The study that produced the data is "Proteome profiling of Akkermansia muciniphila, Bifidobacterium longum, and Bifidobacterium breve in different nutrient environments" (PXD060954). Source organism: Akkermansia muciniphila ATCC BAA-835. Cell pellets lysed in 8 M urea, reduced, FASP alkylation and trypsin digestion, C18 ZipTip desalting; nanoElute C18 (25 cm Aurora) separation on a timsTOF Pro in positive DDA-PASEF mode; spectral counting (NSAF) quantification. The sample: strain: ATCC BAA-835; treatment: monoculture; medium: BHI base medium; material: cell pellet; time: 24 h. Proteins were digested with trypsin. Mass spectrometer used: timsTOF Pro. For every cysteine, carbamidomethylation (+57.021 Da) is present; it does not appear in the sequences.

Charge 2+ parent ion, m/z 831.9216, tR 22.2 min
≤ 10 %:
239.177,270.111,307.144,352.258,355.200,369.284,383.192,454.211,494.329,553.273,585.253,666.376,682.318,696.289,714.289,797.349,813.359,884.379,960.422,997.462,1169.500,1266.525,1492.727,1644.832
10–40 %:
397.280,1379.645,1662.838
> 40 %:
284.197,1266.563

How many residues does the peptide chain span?
15 residues.

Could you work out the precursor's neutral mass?
Applying (m/z − 1.00728) × 2 yields 1661.829 Da.

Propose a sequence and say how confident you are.
AVLLPGDLSDEVFCK 99%

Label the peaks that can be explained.
1266.563  y11
284.197  b3
1379.645  y12
397.280  b4
1662.838  precursor
369.284  a4
1492.727  y13
884.379  y7
454.211  y3
585.253  y10^2
997.462  y8
682.318  y5
1169.500  y10
307.144  y2
797.349  y6
494.329  b5
666.376  b7
383.192  internal LPGD
553.273  y4

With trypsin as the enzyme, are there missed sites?
No.

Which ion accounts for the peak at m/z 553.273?
m/z 553.273 = y4; the last 4 residues (VFCK), charge 1+.